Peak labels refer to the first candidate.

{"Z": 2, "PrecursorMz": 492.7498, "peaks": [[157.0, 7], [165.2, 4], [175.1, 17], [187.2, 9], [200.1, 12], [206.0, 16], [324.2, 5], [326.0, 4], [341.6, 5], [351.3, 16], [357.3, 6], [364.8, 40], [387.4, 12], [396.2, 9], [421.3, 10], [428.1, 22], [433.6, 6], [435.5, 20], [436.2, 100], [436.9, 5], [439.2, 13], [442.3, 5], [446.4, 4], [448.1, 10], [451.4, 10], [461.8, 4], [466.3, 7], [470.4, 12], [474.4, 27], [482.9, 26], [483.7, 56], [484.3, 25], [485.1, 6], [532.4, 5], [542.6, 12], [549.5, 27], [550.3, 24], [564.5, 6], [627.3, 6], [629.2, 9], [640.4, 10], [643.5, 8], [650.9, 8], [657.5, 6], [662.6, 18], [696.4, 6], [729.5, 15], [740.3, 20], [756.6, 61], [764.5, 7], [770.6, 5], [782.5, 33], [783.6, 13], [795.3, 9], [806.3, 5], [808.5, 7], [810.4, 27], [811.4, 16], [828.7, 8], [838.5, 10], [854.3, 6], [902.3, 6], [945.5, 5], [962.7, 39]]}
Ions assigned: no assignments
Best match: unidentified
Observed mass: 983.485 Da

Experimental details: In terms of species, the sample is from Serendipita vermifera MAFF 305830. Recorded for this sample: method: 2D LC-MS/MS, LTQ Orbitrap. Digestion protease: trypsin. Fragment masses are of low resolution, good to about 0.5 m/z.